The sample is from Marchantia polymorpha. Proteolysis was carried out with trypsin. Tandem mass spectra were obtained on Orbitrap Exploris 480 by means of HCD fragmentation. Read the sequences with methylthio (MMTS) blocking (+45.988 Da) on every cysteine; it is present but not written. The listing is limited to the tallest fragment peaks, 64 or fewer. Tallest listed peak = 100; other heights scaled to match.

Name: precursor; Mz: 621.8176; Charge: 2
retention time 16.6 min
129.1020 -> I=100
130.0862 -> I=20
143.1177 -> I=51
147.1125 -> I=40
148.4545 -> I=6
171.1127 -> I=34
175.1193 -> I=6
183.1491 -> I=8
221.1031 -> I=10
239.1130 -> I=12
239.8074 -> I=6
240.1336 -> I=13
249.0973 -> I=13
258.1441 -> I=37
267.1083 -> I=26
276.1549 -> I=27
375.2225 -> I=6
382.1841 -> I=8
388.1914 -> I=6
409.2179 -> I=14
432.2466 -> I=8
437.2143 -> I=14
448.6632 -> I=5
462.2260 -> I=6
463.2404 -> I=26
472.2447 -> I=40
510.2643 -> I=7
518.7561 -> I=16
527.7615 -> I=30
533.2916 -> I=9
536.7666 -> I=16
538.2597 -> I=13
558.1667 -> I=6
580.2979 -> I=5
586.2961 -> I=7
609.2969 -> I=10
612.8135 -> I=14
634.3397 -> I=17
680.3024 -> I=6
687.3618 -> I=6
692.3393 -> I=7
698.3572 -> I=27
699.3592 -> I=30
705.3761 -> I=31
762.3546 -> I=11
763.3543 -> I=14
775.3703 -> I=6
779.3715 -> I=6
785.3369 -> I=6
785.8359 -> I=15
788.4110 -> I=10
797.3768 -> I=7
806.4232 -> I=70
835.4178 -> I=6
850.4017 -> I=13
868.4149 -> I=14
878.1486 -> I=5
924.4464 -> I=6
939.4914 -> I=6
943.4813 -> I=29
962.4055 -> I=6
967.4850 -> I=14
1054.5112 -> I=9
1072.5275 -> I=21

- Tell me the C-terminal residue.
  The residue is lysine (K).

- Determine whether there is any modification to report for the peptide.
  No, there is none to report.

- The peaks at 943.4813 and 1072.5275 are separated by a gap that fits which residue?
  gap=129.0462; residue=glutamate (E); residue mass=129.0426

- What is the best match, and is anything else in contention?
  AVEHTATTGVEK (99%)

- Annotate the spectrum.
  129.1020  y1-H2O
130.0862  y1-NH3
143.1177  a2
147.1125  y1
171.1127  b2
221.1031  int(HT-H2O)
239.1130  int(HT)
249.0973  int(EH-H2O)
258.1441  y2-H2O
267.1083  int(EH)
276.1549  y2
375.2225  y3
409.2179  a4
432.2466  y4
437.2143  b4
463.2404  y9-H2O++
472.2447  y9++
510.2643  a5
527.7615  y10-H2O++
533.2916  y5
536.7666  y10++
538.2597  b5
586.2961  y11++
609.2969  b6
612.8135  precursor-H2O++
634.3397  y6
687.3618  y7-H2O
692.3393  b7-H2O
705.3761  y7
788.4110  y8-H2O
806.4232  y8
850.4017  b9-H2O
868.4149  b9
939.4914  a10
943.4813  y9
967.4850  b10
1054.5112  y10-H2O
1072.5275  y10

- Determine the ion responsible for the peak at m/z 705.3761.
  The peak at m/z 705.3761 is the ion y7, which here means the last 7 residues (ATTGVEK), charge 1+.